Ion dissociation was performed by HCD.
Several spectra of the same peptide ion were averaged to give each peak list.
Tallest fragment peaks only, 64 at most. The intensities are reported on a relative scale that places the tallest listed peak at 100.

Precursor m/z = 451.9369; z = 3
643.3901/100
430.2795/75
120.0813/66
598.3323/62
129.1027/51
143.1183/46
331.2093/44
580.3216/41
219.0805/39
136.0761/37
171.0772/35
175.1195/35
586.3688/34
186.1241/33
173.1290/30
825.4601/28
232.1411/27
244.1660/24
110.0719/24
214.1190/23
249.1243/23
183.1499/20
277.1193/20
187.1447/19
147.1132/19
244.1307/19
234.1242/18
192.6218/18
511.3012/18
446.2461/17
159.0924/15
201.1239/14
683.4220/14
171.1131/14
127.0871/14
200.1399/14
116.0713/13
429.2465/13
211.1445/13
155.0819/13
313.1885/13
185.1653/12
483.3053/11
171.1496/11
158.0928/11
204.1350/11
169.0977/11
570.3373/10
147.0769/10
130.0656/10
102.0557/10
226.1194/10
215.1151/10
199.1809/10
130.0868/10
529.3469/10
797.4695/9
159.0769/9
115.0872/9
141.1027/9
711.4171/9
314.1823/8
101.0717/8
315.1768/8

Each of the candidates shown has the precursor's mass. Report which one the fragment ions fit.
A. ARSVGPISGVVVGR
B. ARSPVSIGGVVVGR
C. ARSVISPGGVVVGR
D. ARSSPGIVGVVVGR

It is B, ARSPVSIGGVVVGR. The counts of b and y ions that match are 9 for A, 13 for B, 11 for C and 9 for D.

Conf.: near certain, 99%
Peak annotations: 643.3901 y_7 | 430.2795 y_4 | 598.3323 b_6 | 331.2093 y_3 | 580.3216 b_6-H2O | 175.1195 y_1 | 586.3688 y_6 | 825.4601 b_9 | 232.1411 y_2 | 214.1190 int GGV | 511.3012 b_5 | 683.4220 a_7 | 313.1885 int GGVV | 483.3053 a_5 | 158.0928 b_3^2 | 570.3373 a_6 | 215.1151 y_2-NH3 | 529.3469 y_5 | 797.4695 a_9 | 711.4171 b_7 | 314.1823 y_3-NH3 | 315.1768 b_3